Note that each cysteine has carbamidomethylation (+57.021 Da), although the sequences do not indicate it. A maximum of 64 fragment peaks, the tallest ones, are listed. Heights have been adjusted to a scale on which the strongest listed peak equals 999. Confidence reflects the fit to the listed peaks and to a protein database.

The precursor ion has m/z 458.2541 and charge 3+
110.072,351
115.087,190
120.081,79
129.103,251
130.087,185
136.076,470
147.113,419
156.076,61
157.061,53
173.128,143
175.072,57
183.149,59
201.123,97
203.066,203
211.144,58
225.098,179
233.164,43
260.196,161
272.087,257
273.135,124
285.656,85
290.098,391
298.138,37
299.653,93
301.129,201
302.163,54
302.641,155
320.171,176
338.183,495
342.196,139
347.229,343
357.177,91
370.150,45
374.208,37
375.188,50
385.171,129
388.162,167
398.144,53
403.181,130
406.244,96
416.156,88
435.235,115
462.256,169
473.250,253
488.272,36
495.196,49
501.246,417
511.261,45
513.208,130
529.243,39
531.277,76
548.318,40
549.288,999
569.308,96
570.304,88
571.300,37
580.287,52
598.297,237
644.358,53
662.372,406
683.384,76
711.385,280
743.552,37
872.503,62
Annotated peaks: 147.113 (y_1) | 260.196 (y_2) | 347.229 (y_3) | 462.256 (y_4) | 549.288 (y_5) | 662.372 (y_6) | 872.503 (y_8) | 201.123 (b_2) | 338.183 (b_3) | 501.246 (b_4) | 598.297 (b_5) | 299.653 (b_5^2+) | 711.385 (b_6) | 129.103 (y_1-18) | 130.087 (y_1-17) | 531.277 (y_5-18) | 644.358 (y_6-18) | 320.171 (b_3-18) | 580.287 (b_5-18) | 173.128 (a_2) | 473.250 (a_4) | 570.304 (a_5) | 683.384 (a_6) | 175.072 (internal-SD-28) | 183.149 (internal-PL-28) | 203.066 (internal-SD) | 211.144 (internal-PL) | 225.098 (internal-SH) | 272.087 (internal-SDS-18) | 273.135 (internal-HY-28) | 290.098 (internal-SDS) | 301.129 (internal-HY) | 370.150 (internal-SHY-18) | 374.208 (internal-YPL) | 388.162 (internal-SHY) | 403.181 (internal-ISDS) | 110.072 (imm. H) | 136.076 (imm. Y)
Rank 1: LSHYPLISDSLK
Confidence: confident
Molecular formula: C63H101N15O19
Bond coverage: 10 of 11
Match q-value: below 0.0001
Protein match: Sj ts4 protein (EmuJ_000393000, A0A068XWY5)
Protein positions: 28-39
Species: Echinococcus multilocularis
Measured neutral mass: 1371.740 Da
Order not fixed by the main ion series: L1-S2

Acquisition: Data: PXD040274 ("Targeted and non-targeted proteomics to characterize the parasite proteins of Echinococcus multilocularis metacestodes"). Sample from Echinococcus multilocularis. The enzyme used for digestion was trypsin. Method used for fragmentation: HCD.